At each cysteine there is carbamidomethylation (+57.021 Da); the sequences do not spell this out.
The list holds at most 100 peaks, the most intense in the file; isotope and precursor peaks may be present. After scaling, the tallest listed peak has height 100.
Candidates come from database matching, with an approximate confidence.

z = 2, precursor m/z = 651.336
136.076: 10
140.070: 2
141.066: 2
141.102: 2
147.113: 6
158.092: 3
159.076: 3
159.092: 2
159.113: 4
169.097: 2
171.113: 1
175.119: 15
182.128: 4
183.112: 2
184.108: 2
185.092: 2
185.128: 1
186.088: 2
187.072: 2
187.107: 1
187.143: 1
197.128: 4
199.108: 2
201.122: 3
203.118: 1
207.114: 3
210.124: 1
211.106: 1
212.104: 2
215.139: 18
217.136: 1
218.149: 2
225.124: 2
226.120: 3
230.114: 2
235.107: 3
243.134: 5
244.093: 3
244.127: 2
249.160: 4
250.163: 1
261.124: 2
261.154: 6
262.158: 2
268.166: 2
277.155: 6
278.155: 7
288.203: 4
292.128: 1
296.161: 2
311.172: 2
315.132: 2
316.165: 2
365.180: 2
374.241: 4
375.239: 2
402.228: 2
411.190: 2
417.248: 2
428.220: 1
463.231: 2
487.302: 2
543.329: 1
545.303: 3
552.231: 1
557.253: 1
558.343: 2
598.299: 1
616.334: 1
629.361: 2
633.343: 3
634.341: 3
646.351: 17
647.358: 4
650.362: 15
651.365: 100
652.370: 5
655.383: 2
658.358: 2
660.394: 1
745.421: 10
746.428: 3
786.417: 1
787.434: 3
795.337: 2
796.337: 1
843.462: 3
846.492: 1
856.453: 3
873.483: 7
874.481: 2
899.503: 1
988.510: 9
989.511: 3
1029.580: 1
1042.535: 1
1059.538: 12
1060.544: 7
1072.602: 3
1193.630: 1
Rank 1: ELADQVTQEIR
Reliability: 99%
Chemical formula: C54H92N16O21; Theoretical neutral mass: 1300.6623 Da; Taxon: Cupriavidus metallidurans
Fragment ions: 215.139 is a2, 646.351 is y5, 175.119 is y1, 1059.538 is y9, 745.421 is y6, 988.510 is y8, 873.483 is y7, 1060.544 is y9 M+1, 243.134 is b2, 288.203 is y2, 647.358 is y5 M+1, 545.303 is y4, 158.092 is y1-NH3, 989.511 is y8 M+1, 746.428 is y6 M+1, 856.453 is y7-NH3, 315.132 is ADQ internal, 411.190 is b4-H2O, 874.481 is y7 M+1, 225.124 is b2-H2O, 417.248 is y3, 296.161 is b3-H2O, 557.253 is b5

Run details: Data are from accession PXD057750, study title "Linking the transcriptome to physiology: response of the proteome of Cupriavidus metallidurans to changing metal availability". Sample from Cupriavidus metallidurans CH34. Recorded for this sample: medium: Tris-buffered mineral salt medium with sodium gluconate. Digestion was done with trypsin. MS2 spectra: HCD, acquired on Orbitrap Exploris 480.